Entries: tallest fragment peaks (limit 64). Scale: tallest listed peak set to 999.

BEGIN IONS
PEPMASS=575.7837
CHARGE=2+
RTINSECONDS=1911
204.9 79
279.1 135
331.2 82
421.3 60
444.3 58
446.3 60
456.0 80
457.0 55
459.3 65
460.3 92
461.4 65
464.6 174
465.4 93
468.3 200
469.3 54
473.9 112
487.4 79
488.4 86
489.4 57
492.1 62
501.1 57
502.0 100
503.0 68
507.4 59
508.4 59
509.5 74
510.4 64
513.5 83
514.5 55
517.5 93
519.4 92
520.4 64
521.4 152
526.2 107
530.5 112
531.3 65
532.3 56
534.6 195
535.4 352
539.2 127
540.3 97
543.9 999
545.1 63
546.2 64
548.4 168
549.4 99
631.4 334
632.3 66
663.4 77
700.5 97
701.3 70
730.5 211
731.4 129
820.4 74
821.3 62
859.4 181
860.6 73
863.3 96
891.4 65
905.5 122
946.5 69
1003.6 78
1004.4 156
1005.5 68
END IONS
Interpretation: M(ox)GSEVYHALK
Match confidence: 99%
Modifications: oxidation on M1
Elemental formula: C50H79N13O16S
Share of listed intensity explained: 28%
Bonds covered: 9 of 9
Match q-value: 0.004
Residues the ladder does not order: none
Peaks accounted for:
- y3, 331.2
- y4, 468.3
- y5, 631.4
- y6, 730.5
- y7, 859.4
- y8, 946.5
- y8++, 473.9
- y9, 1003.6
- b2, 204.9
- b7, 820.4
- b8, 891.4
- b9, 1004.4
- a8, 863.3
- y4 13C, 469.3
- y5 13C, 632.3
- y6 13C, 731.4
- b9 13C, 1005.5

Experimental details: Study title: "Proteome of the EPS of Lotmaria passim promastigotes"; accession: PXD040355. The study characterises the protein composition of extracellular polymeric substances (EPS) with extracellular vesicles secreted by promastigotes of the honeybee trypanosomatid parasite Lotmaria passim. EPS from late-log cultures was collected by ultracentrifugation and profiled by LC-MS/MS, and the protein list was compared with published vesicle proteomes of other trypanosomatids. Experimental condition: organism: Lotmaria passim; material: extracellular polymeric substances with extracellular vesicles from promastigotes; time: late-log phase; extract: 100,000 x g ultracentrifugation pellet, in-gel trypsin digest. The digesting enzyme was trypsin. Instrument: LTQ Orbitrap Velos, CID. Fragment masses are of low resolution, good to about 0.5 m/z.